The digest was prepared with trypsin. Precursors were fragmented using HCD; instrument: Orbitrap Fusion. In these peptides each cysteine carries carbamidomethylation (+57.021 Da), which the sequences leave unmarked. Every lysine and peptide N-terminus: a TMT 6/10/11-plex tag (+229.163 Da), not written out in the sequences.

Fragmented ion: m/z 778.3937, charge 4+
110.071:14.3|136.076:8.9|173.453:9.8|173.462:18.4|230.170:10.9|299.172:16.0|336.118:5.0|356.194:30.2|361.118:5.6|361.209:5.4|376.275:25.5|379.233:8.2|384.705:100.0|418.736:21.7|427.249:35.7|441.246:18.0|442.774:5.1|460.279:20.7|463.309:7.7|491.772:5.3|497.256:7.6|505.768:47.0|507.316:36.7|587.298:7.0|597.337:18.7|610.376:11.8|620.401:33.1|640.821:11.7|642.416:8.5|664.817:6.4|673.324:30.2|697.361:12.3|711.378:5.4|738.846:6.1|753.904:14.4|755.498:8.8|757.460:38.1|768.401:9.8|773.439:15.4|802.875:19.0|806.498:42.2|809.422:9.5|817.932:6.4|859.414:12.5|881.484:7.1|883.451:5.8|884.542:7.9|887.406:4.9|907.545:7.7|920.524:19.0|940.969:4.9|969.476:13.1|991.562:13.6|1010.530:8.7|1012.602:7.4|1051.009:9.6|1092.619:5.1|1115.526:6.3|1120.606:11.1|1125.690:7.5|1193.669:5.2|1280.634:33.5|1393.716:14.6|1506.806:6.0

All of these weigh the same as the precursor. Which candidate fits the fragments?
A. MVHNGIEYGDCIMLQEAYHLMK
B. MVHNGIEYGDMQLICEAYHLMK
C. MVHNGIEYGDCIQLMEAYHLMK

Select B (MVHNGIEYGDMQLICEAYHLMK). Compare the matched b and y ions: 27 for A, 37 for B and 27 for C.

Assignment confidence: probable
Identified fragments:
376.275: y1
507.316: y2
620.401: y3
757.460: y4
379.233: y4²⁺
920.524: y5
991.562: y6
1120.606: y7
1280.634: y8
640.821: y8²⁺
1393.716: y9
697.361: y9²⁺
1506.806: y10
753.904: y10²⁺
817.932: y11²⁺
883.451: y12²⁺
940.969: y13²⁺
969.476: y14²⁺
1051.009: y15²⁺
1115.526: y16²⁺
361.209: b1
460.279: b2
597.337: b3
299.172: b3²⁺
711.378: b4
356.194: b4²⁺
768.401: b5
384.705: b5²⁺
881.484: b6
441.246: b6²⁺
1010.530: b7
505.768: b7²⁺
587.298: b8²⁺
673.324: b10²⁺
738.846: b11²⁺
802.875: b12²⁺
859.414: b13²⁺
809.422: y11-NH3²⁺
497.256: b7-NH3²⁺
664.817: b10-NH3²⁺
336.118: internal-YGD
361.118: internal-CEA
110.071: Imm-H
136.076: Imm-Y
230.170: tag ion